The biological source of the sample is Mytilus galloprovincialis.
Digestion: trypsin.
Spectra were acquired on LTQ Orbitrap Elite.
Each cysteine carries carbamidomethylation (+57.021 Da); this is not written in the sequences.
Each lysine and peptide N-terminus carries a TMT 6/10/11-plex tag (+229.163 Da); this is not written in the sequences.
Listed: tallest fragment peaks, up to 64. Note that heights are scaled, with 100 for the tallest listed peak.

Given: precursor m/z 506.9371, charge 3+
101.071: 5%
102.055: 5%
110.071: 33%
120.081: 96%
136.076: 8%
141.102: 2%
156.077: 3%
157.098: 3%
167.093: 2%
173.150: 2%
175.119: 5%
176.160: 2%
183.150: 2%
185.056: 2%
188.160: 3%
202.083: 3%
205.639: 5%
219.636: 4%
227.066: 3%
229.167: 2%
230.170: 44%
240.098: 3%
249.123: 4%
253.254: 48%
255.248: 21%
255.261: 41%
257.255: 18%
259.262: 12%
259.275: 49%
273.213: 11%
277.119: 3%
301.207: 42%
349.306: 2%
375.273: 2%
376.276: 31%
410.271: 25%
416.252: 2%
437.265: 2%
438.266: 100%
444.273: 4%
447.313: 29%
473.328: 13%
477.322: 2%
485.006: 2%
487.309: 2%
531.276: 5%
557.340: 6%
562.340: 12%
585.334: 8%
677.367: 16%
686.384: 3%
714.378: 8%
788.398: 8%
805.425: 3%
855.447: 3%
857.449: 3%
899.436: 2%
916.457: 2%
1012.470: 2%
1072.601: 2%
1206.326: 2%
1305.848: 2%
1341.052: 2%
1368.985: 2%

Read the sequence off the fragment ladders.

With a charge of 3+, the precursor at m/z 506.9371 amounts to 1517.789 Da as a neutral molecule.

The y ladder begins at 19.018 (water plus a proton) and is read from the C-terminus:
y1 376.276: +357.258 = K(+229.16)
y2 447.313: +71.037 = A
y3 562.340: +115.027 = D
y4 677.367: +115.027 = D
y5 805.425: +128.058 = Q
Delta mass, final y ion to intact peptide (MH+): 713.37 = an unread stretch

b ladder, starting at 1.007 for a proton, read from the N-terminus:
b1 301.207: +300.200 = A with the terminal +229.16
b2 438.266: +137.059 = H
b3 585.334: +147.068 = F
b4 714.378: +129.044 = E

The matched peptide is AHFEQDDAK, calculated mass 1517.788 Da.

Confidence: 99%
Ion assignments: 101.071 -> Imm-Q; 102.055 -> Imm-E; 110.071 -> Imm-H; 120.081 -> Imm-F; 219.636 -> b2(2+); 230.170 -> tag ion; 249.123 -> internal FE-CO; 273.213 -> a1; 277.119 -> internal FE; 301.207 -> b1; 376.276 -> y1; 410.271 -> a2; 438.266 -> b2; 447.313 -> y2; 557.340 -> a3; 562.340 -> y3; 585.334 -> b3; 677.367 -> y4; 686.384 -> a4; 714.378 -> b4; 788.398 -> y5-NH3; 805.425 -> y5; 916.457 -> y6-H2O